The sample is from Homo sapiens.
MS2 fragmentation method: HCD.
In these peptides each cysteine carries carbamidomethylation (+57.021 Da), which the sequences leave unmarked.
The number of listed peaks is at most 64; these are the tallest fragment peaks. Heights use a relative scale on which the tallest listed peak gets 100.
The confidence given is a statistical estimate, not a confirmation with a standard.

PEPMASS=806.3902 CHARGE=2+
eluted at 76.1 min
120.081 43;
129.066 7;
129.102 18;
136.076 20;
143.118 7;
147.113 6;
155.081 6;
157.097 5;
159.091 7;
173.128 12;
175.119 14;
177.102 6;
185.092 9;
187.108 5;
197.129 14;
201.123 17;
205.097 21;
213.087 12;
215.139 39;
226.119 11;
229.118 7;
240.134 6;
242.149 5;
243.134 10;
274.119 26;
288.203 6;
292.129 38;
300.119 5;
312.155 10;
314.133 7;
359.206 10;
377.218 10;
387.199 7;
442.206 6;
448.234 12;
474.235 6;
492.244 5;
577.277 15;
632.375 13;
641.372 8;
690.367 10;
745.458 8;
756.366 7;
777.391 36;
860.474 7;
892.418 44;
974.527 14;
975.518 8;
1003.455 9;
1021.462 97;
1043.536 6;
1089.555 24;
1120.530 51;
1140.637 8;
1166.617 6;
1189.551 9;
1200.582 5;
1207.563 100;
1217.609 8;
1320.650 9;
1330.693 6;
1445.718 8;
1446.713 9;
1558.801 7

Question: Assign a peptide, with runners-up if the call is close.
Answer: FGSLSVEDSLECLR (99%)

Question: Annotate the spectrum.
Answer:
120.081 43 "imm(F)";
129.066 7 "?";
129.102 18 "?";
136.076 20 "?";
143.118 7 "?";
147.113 6 "?";
155.081 6 "?";
157.097 5 "?";
159.091 7 "?";
173.128 12 "SL-CO internal";
175.119 14 "y1";
177.102 6 "a2";
185.092 9 "?";
187.108 5 "SV internal";
197.129 14 "?";
201.123 17 "SL internal";
205.097 21 "b2";
213.087 12 "?";
215.139 39 "LE-CO internal";
226.119 11 "?";
229.118 7 "VE internal";
240.134 6 "?";
242.149 5 "?";
243.134 10 "LE internal";
274.119 26 "b3-H2O";
288.203 6 "y2";
292.129 38 "b3";
300.119 5 "?";
312.155 10 "?";
314.133 7 "?";
359.206 10 "?";
377.218 10 "?";
387.199 7 "b4-H2O";
442.206 6 "?";
448.234 12 "y3";
474.235 6 "b5-H2O";
492.244 5 "b5";
577.277 15 "y4";
632.375 13 "?";
641.372 8 "?";
690.367 10 "y5";
745.458 8 "?";
756.366 7 "?";
777.391 36 "y6";
860.474 7 "?";
892.418 44 "y7";
974.527 14 "?";
975.518 8 "?";
1003.455 9 "y8-H2O";
1021.462 97 "y8";
1043.536 6 "?";
1089.555 24 "?";
1120.530 51 "y9";
1140.637 8 "?";
1166.617 6 "?";
1189.551 9 "y10-H2O";
1200.582 5 "?";
1207.563 100 "y10";
1217.609 8 "?";
1320.650 9 "y11";
1330.693 6 "?";
1445.718 8 "?";
1446.713 9 "?";
1558.801 7 "?"

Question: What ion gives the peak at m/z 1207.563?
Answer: The peak at m/z 1207.563 is assigned to y10, which represents the last 10 residues (SVEDSLECLR), charge 1+.

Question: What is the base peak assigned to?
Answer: For m/z 1207.563, the assignment is y10: the last 10 residues (SVEDSLECLR), charge 1+.

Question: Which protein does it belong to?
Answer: Clathrin heavy chain 1 (CLTC, Q00610), residues 655 to 668.

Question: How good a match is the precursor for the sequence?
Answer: Referenced to the computed m/z of 806.3878, the error is +3.0 ppm.